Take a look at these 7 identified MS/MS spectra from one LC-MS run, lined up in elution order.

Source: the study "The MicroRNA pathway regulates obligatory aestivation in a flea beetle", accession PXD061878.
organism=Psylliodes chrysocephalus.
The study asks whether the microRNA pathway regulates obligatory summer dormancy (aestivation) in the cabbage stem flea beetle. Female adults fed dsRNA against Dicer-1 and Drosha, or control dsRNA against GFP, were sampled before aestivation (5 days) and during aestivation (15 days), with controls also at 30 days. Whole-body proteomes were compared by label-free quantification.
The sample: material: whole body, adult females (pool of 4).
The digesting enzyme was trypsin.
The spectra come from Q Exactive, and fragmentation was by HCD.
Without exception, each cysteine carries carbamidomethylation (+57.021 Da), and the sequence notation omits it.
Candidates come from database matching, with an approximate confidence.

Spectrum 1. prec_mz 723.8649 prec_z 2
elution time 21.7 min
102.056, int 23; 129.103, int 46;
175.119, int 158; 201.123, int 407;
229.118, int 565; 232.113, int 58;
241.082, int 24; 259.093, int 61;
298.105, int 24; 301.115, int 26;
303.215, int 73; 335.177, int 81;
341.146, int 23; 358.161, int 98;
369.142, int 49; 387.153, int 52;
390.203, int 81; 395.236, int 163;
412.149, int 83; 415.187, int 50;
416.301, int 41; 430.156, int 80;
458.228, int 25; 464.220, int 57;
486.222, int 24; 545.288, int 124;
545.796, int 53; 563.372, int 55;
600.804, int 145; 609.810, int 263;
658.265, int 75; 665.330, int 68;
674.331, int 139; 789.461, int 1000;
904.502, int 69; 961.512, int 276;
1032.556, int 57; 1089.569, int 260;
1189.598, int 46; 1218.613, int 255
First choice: VEEGAGDPEFIKR
How sure: 99%
Monoisotopic mass: 1445.7151 Da; Share of listed intensity explained: 89%; Source protein: Troponin T (PSYICH_LOCUS3557, A0A9P0CMD6); Position in protein: 30-42; Organism: Psylliodes chrysocephalus; Precursor neutral mass: 1445.715 Da
Assigned peaks:
mz,ion
102.056,imm E
175.119,y1
201.123,a2
229.118,b2
241.082,internal EE-H2O
259.093,internal EE
301.115,internal GAGD
303.215,y2
341.146,internal AGDP
358.161,b3
387.153,internal EEGA
390.203,internal EFI
395.236,y6 2+
415.187,b4
416.301,y3
458.228,a5
486.222,b5
545.288,y10 2+
563.372,y4
600.804,y11-H2O 2+
609.810,y11 2+
658.265,b7
665.330,y12-H2O 2+
674.331,y12 2+
789.461,y6
904.502,y7
961.512,y8
1032.556,y9
1089.569,y10
1218.613,y11

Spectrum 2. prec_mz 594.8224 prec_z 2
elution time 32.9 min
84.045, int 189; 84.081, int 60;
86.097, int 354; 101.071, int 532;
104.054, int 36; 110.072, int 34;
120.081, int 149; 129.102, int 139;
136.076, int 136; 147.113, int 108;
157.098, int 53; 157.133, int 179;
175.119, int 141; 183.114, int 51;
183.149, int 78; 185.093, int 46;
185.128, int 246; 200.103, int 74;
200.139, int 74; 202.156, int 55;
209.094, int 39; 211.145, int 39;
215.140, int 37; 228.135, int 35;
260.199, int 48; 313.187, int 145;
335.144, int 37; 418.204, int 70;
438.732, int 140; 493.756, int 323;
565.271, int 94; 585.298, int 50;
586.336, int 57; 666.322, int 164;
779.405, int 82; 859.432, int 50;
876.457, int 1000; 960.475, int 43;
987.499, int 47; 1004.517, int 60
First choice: LAQPLTFNER
How sure: 99%
Monoisotopic mass: 1187.6299 Da; Share of listed intensity explained: 78%; Precursor neutral mass: 1187.630 Da
Assigned peaks:
mz,ion
84.045,imm E-H2O
86.097,imm L/I
101.071,imm Q
120.081,imm F
157.133,a2
175.119,y1
183.149,internal PL-CO
185.128,b2
200.103,internal AQ
211.145,internal PL
215.140,internal LT
313.187,b3
418.204,y3
438.732,y7 2+
493.756,y8-H2O 2+
565.271,y4
666.322,y5
779.405,y6
859.432,y7-NH3
876.457,y7
1004.517,y8

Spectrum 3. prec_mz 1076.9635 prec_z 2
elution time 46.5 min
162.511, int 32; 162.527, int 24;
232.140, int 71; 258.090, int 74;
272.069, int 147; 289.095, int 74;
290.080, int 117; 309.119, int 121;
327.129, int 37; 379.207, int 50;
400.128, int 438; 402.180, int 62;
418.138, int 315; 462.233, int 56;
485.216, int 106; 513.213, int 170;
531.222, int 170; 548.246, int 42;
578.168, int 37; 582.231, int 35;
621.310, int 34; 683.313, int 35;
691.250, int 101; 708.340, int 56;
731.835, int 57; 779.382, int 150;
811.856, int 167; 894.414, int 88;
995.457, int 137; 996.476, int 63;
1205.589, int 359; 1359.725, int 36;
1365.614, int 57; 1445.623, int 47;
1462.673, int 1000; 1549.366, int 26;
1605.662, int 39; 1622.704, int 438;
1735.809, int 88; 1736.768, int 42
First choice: ECQICPCPLTDASNQFGR
How sure: 99%
Monoisotopic mass: 2151.9136 Da; Share of listed intensity explained: 86%; Source protein: Basement membrane-specific heparan sulfate proteoglycan core protein (PSYICH_LOCUS13547, A0A9P0D2X8); Position in protein: 1706-1723; Organism: Psylliodes chrysocephalus; Precursor neutral mass: 2151.912 Da
Assigned peaks:
mz,ion
232.140,y2
258.090,internal CP
272.069,b2-H2O
289.095,internal CQ
290.080,b2
379.207,y3
400.128,b3-H2O
402.180,internal CQI
418.138,b3
513.213,b4-H2O
531.222,b4
621.310,y5
683.313,y12 2+
691.250,b5
708.340,y6
731.835,y13 2+
779.382,y7
811.856,y14 2+
894.414,y8
995.457,y9
1205.589,y11
1365.614,y12
1462.673,y13
1605.662,y14-NH3
1622.704,y14
1735.809,y15

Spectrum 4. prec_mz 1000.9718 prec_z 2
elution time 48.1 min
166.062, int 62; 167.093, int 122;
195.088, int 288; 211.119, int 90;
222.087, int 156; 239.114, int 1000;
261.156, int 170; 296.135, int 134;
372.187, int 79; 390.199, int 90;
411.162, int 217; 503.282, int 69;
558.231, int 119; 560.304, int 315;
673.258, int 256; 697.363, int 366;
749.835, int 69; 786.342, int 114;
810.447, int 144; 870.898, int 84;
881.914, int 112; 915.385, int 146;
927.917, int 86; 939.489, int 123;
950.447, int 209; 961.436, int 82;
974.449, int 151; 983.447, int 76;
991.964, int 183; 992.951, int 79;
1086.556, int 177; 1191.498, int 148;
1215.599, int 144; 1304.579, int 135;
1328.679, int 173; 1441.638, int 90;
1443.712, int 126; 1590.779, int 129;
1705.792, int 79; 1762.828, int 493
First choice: THGDFDLEFEIHGLENK
How sure: 99%
Monoisotopic mass: 1999.9276 Da; Share of listed intensity explained: 90%; Source protein: Apolipophorin (PSYICH_LOCUS3168, A0A9P0CET2); Position in protein: 1299-1315; Organism: Psylliodes chrysocephalus; Precursor neutral mass: 1999.929 Da
Assigned peaks:
mz,ion
167.093,internal HG-CO
195.088,internal HG
211.119,a2
239.114,b2
261.156,y2
296.135,b3
372.187,y3-H2O
390.199,y3
411.162,b4
503.282,y4
558.231,b5
560.304,y5
673.258,b6
697.363,y6
749.835,b13 2+
786.342,b7
810.447,y7
870.898,b15 2+
881.914,y15 2+
915.385,b8
927.917,b16 2+
939.489,y8
950.447,y16 2+
991.964,prec-H2O 2+
1086.556,y9
1191.498,b10
1215.599,y10
1304.579,b11
1328.679,y11
1441.638,b12
1443.712,y12
1590.779,y13
1762.828,y15

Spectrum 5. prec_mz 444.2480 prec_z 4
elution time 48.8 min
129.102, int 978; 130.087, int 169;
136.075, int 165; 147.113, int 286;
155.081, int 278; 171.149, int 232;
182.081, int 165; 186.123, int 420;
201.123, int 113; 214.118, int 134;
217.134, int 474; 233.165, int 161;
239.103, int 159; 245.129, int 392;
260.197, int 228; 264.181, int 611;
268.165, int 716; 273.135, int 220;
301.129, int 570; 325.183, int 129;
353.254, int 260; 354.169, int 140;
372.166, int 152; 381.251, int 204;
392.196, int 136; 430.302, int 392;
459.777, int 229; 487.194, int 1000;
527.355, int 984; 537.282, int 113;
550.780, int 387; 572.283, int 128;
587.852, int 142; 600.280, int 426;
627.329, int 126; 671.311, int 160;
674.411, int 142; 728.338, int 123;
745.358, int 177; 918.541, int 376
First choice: HYADLAGKPFFPGLIK
How sure: 99%
Monoisotopic mass: 1772.9614 Da; Share of listed intensity explained: 83%; Source protein: Nucleoside diphosphate kinase (PSYICH_LOCUS7384, A0A9P0CVI2); Position in protein: 110-125; Organism: Psylliodes chrysocephalus; Precursor neutral mass: 1772.963 Da
Assigned peaks:
mz,ion
129.102,y1-H2O
130.087,y1-NH3
136.075,imm Y
147.113,y1
155.081,internal PG
186.123,internal GK
217.134,internal PF-CO
245.129,internal PF
260.197,y2
264.181,y5 2+
268.165,internal PGL
273.135,a2
301.129,b2
372.166,b3
381.251,internal PGLI
392.196,internal PFF
430.302,y4
459.777,y8 2+
487.194,b4
527.355,y5
550.780,b10 2+
572.283,a5
587.852,y11 2+
600.280,b5
671.311,b6
728.338,b7
918.541,y8

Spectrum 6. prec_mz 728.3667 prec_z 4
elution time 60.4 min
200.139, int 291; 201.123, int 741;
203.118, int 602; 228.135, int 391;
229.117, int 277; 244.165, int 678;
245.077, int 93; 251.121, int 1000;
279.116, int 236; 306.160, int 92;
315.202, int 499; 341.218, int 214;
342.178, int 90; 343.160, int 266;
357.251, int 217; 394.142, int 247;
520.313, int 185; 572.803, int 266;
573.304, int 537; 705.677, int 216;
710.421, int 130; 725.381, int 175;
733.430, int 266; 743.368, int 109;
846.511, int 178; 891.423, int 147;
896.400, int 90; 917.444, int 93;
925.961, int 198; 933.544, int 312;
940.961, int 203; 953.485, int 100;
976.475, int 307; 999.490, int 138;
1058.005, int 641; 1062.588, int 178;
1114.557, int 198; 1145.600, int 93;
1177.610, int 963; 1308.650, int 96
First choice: DLNLNLIYAVNTHMHADHITGSGYLK
How sure: 90%
Monoisotopic mass: 2909.4494 Da; Share of listed intensity explained: 30%; Source protein: Persulfide dioxygenase ETHE1, mitochondrial (PSYICH_LOCUS4897, A0A9P0CHT2); Position in protein: 76-101; Organism: Psylliodes chrysocephalus; Precursor neutral mass: 2909.438 Da
Assigned peaks:
mz,ion
201.123,a2
229.117,b2
341.218,internal LNL
342.178,internal NLN
343.160,b3
705.677,y19 3+
725.381,y7
743.368,y20 3+
891.423,y16 2+
940.961,y17 2+
976.475,y18 2+
1058.005,y19 2+
1114.557,y20 2+

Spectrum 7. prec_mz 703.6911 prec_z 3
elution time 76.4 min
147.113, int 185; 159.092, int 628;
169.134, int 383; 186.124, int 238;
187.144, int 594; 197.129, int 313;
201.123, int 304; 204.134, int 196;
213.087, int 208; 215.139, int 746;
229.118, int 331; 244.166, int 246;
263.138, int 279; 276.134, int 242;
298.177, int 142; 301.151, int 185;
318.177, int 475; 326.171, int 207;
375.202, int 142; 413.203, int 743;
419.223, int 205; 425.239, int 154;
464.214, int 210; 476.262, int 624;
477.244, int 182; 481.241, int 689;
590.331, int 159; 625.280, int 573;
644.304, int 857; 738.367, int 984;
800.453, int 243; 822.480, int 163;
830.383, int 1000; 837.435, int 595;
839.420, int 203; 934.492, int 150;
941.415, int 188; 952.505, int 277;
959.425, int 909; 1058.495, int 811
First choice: LTPVTDPDLVVEWYYNGK
How sure: 99%
Monoisotopic mass: 2108.0466 Da; Share of listed intensity explained: 72%; Source protein: Titin (PSYICH_LOCUS13344, A0A9P0D1M7); Position in protein: 3268-3285; Organism: Psylliodes chrysocephalus; Precursor neutral mass: 2108.051 Da
Assigned peaks:
mz,ion
147.113,y1
159.092,imm W
186.124,y2-H2O
187.144,a2
197.129,b2-H2O
201.123,internal VT
204.134,y2
213.087,internal DP
215.139,b2
229.118,internal DL
298.177,internal TPV
301.151,y3-NH3
318.177,y3
326.171,internal PDL
413.203,internal PVTD
425.239,internal PDLV
464.214,y4-NH3
481.241,y4
625.280,internal PVTDPD
644.304,y5
830.383,y6
839.420,b8
934.492,b9-H2O
941.415,y7-H2O
952.505,b9
959.425,y7
1058.495,y8